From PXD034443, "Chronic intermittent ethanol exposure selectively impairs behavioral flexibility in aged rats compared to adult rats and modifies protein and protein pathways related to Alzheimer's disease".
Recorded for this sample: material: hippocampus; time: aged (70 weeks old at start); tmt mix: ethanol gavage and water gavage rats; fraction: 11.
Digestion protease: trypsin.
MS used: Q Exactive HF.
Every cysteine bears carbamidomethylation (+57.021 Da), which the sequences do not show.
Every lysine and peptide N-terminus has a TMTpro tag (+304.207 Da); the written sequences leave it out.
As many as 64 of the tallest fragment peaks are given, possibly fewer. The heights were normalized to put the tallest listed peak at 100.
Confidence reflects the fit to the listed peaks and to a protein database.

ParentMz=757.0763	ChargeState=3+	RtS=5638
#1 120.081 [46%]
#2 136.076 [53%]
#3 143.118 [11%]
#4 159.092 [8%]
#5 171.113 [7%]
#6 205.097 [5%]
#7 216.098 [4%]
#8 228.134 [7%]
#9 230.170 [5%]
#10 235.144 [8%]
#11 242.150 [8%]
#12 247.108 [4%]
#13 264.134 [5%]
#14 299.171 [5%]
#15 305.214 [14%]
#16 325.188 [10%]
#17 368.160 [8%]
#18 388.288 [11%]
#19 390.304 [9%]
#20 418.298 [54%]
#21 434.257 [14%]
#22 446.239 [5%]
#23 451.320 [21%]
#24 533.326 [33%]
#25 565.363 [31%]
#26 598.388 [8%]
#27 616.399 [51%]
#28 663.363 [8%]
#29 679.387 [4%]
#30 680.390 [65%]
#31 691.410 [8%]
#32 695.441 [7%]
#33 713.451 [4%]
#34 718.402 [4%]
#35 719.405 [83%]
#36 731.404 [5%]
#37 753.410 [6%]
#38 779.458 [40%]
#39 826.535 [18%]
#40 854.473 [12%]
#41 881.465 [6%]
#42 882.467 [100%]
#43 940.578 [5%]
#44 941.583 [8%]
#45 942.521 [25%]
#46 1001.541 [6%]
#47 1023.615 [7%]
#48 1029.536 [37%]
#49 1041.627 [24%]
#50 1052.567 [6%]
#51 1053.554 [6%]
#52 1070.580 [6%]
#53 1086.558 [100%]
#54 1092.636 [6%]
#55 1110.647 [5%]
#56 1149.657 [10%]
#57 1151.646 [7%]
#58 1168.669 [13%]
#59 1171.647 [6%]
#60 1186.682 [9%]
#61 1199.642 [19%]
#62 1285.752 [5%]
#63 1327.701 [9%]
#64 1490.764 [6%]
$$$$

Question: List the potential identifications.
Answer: EVWYFGLQYVDNK, 99%

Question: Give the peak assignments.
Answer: b4+ = 882.467, b6+ = 1086.558, b3+ = 719.405, y3+ = 680.390, immonium Y = 136.076, immonium F = 120.081, y4+ = 779.458, b5+ = 1029.536, b2+ = 533.326, y2+ = 565.363, y5+ = 942.521, y1+ = 451.320, b7+ = 1199.642, b1+ = 434.257, cleaved tag = 305.214, a4+ = 854.473, int GL-CO = 143.118, b8+ = 1327.701, a3+ = 691.410, y3-NH3+ = 663.363, int YFG = 368.160, immonium W = 159.092, int LQ = 242.150, int GL = 171.113, b9+ = 1490.764, a7+ = 1171.647, y6+ = 1070.580, y6-H2O+ = 1052.567, y6-NH3+ = 1053.554, a5+ = 1001.541, int GLQ = 299.171, int FG = 205.097, int FGLQ = 446.239

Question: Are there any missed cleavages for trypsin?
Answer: Count: 0.

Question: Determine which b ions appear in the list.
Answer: b1, b2, b3, b4, b5, b6, b7, b8 and b9.

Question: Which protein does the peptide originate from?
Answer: Ezrin (Ezr, P31977), residues 41 to 53.

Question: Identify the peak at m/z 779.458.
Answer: The peak at m/z 779.458 comes from y4+, that is, the last 4 residues (VDNK), charge 1+.